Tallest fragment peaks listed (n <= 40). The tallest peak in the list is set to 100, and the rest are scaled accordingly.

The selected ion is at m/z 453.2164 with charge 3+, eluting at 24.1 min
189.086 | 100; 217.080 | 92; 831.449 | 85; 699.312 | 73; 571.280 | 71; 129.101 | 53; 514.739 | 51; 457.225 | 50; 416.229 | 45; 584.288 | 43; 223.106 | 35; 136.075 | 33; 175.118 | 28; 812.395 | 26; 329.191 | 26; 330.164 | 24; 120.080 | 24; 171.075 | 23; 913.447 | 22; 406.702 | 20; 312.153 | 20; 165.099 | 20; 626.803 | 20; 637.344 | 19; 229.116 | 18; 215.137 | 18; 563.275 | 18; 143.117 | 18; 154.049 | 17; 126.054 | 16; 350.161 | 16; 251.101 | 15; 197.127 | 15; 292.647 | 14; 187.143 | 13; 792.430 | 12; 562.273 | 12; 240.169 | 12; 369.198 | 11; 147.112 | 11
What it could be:
* SELDTIDSQH[Carbamidomethyl]R [90%]
Modifications: carbamidomethylation on H10
Formula: C54H88N18O23
Calculated mass: 1356.6270 Da
Error: +0.3 ppm
Backbone bonds with an ion: 8 of 10
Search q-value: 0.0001
Source protein: Excitatory amino acid transporter 2 (SLC1A2, P43004)
Position in protein: 499-509
Species: Homo sapiens
Precursor neutral mass: 1356.627 Da
Residues the ladder does not order: S1-E2, S8-Q9
Marked peaks: 175.118 -> y(1); 187.143 -> TI-CO internal; 189.086 -> a(2); 197.127 -> TI-H2O internal; 215.137 -> TI internal; 217.080 -> b(2); 229.116 -> LD internal; 292.647 -> y(4)^2+; 312.153 -> b(3)-H2O; 330.164 -> b(3); 350.161 -> y(5)^2+; 369.198 -> y(2); 406.702 -> y(6)^2+; 457.225 -> y(7)^2+; 514.739 -> y(8)^2+; 562.273 -> y(9)-H2O^2+; 571.280 -> y(9)^2+; 584.288 -> y(4); 626.803 -> y(10)-H2O^2+; 699.312 -> y(5); 812.395 -> y(6); 913.447 -> y(7)

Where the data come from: The biological material was derived from Homo sapiens. Enzyme: trypsin. Which instrument and fragmentation? Orbitrap Fusion Lumos and HCD.